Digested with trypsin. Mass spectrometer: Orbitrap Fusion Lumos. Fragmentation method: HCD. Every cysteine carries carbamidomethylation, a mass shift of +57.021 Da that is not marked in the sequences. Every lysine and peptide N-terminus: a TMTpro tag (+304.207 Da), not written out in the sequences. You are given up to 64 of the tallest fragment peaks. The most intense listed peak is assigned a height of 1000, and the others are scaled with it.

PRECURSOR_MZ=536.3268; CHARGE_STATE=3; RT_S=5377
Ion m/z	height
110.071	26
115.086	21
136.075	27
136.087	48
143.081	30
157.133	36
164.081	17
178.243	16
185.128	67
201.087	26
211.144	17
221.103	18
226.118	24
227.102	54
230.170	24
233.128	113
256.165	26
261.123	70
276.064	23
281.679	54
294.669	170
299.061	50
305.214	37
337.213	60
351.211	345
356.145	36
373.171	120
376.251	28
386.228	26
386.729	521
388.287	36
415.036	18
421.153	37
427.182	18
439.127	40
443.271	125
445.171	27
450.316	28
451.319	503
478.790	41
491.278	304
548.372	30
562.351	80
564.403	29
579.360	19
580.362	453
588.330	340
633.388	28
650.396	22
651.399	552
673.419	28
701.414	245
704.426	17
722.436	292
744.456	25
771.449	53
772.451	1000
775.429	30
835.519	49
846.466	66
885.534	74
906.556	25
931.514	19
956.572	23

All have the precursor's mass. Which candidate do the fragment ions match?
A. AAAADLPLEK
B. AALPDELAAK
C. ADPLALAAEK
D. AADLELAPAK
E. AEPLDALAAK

Best fit: C
Matched fragment ions of the b and y series: 3 for A, 4 for B, 13 for C, 2 for D and 2 for E.

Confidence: 99%
Annotation: 451.319: y(1), 580.362: y(2), 651.399: y(3), 722.436: y(4), 835.519: y(5), 906.556: y(6), 376.251: b(1), 491.278: b(2), 588.330: b(3), 701.414: b(4), 772.451: b(5), 885.534: b(6), 956.572: b(7), 562.351: y(2)-H2O, 281.679: y(2)-H2O++, 633.388: y(3)-H2O, 704.426: y(4)-H2O, 673.419: a(4), 744.456: a(5), 115.086: int. AA-CO, 143.081: int. AA, 157.133: int. LA-CO, 185.128: int. LA, 201.087: int. AE, 211.144: int. PL, 256.165: int. ALA, 305.214: intact tag